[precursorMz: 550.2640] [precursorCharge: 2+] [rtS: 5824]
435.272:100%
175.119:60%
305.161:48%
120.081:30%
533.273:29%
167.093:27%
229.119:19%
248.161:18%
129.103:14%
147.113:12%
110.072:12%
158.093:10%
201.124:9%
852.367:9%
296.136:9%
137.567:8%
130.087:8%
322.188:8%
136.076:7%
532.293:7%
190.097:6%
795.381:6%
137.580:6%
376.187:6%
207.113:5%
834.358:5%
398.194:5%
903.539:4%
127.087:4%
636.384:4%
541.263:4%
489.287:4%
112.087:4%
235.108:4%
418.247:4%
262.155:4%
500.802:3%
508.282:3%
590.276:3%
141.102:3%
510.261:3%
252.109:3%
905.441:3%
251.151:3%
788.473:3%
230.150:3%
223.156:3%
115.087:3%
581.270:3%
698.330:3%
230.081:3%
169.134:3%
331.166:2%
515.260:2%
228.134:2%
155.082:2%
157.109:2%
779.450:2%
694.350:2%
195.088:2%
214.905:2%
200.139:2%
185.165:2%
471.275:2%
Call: H(cam)TFFFDTK, probability 0.55; alternatively (cam)-HTFFFDTK, probability 0.35
The fragments leave the site open.
Source protein: U3 small nucleolar RNA-associated protein 11 (UTP11, E1BU24)
Location: 136-143
Observed mass: 1098.513 Da
Fragment annotation (top candidate): 147.113 (y1) | 248.161 (y2) | 510.261 (y4) | 905.441 (y7) | 296.136 (b2) | 590.276 (b4) | 852.367 (b6) | 129.103 (y1-H2O) | 130.087 (y1-NH3) | 230.150 (y2-H2O) | 834.358 (b6-H2O) | 167.093 (a1) | 541.263 (precursor-H2O++) | 110.072 (Imm-H) | 120.081 (Imm-F)

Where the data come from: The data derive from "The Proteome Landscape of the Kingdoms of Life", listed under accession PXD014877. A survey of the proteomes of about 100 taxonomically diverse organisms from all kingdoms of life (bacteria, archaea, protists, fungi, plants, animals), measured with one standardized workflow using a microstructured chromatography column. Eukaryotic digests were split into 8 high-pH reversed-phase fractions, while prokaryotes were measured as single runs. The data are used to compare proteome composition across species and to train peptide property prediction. Sample conditions: organism: Gallus gallus; fraction: high-pH fraction 7. The enzyme used for digestion was trypsin. These are HCD spectra acquired on Q Exactive.